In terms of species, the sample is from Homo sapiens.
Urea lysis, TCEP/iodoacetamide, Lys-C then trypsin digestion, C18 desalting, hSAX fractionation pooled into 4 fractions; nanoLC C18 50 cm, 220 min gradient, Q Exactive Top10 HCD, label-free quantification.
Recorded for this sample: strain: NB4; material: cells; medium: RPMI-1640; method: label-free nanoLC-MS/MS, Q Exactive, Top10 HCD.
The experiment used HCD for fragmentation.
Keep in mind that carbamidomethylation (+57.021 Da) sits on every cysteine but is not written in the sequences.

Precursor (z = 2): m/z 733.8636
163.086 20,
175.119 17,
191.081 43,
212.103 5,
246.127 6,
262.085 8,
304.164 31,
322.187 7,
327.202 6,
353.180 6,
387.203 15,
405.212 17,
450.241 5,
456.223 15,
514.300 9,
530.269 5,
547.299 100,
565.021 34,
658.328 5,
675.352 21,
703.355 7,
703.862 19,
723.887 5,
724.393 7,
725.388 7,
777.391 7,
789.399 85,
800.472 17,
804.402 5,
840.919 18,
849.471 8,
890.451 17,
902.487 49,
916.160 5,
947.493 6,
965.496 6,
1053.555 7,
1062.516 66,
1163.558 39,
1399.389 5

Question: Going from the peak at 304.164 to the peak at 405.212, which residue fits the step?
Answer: The gap comes to 101.048. The residue that fits is threonine (T), residue mass 101.048.

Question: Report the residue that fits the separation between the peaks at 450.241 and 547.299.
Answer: The difference is 97.058, which corresponds to proline (P), residue mass 97.053.

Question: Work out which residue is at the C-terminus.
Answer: R (arginine).

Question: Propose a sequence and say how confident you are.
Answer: (+43.01)-FLTCINQPQFR
Match probability: 99%

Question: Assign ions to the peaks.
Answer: 163.086 a1 | 175.119 y1 | 191.081 b1 | 262.085 TC internal | 304.164 b2 | 322.187 y2 | 387.203 b3-H2O | 405.212 b3 | 450.241 y3 | 530.269 y4-NH3 | 547.299 y4 | 658.328 y5-NH3 | 675.352 y5 | 789.399 y6 | 902.487 y7 | 1062.516 y8 | 1163.558 y9

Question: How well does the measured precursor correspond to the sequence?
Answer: theoretical_mz=733.8641; error=-0.7 ppm.

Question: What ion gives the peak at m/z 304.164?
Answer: mz=304.164; ion=b2; description=the first 2 residues (FL), charge 1+